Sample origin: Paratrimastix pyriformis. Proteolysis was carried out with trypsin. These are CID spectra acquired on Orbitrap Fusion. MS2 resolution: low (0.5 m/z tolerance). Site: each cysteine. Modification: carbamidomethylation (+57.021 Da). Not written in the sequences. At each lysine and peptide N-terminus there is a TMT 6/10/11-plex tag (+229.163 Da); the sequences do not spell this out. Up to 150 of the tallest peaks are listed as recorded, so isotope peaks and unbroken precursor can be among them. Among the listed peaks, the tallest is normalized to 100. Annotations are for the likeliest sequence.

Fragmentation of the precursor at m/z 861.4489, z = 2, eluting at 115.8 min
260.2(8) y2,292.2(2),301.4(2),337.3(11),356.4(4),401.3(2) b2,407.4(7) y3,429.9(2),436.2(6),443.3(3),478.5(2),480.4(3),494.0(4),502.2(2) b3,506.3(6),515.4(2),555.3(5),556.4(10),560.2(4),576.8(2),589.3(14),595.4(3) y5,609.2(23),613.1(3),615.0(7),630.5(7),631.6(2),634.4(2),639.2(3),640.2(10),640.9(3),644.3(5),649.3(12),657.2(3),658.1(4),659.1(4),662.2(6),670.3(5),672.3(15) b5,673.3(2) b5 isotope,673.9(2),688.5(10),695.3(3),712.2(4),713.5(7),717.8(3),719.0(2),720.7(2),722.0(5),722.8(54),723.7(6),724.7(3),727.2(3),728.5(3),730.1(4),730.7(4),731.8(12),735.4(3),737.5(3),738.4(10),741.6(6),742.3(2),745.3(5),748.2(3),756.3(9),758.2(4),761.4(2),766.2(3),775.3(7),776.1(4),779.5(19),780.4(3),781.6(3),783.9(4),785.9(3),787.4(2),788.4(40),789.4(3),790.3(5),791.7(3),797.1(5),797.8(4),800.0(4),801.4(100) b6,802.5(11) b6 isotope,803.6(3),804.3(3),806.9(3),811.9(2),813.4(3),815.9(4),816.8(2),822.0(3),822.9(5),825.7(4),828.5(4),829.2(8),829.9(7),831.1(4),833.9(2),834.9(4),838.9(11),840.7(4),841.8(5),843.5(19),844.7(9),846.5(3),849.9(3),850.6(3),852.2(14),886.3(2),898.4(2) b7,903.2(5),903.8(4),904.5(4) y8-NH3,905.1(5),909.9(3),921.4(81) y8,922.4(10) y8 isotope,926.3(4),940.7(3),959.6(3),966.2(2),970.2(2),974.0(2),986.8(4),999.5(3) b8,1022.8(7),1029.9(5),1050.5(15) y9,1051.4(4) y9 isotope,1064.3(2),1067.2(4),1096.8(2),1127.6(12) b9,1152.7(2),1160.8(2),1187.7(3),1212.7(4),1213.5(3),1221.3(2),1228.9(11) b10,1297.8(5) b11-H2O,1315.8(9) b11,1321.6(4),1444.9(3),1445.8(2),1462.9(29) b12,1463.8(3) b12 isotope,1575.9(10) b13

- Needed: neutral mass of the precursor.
  Evaluating 2 × (m/z − 1.00728) gives 1720.883 Da.

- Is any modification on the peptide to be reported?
  Nope.

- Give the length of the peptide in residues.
  It has 14 residues.

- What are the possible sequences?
  GNTGLEPTQTSFLQ
Conf.: 99%
Other possibilities: none in contention

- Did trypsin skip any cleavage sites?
  Missed sites: 0.

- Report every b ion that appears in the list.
  b2, b3, b5, b6, b7, b8, b9, b10, b11, b12 and b13.

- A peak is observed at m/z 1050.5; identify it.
  m/z 1050.5 is y9: the last 9 residues (EPTQTSFLQ), charge 1+.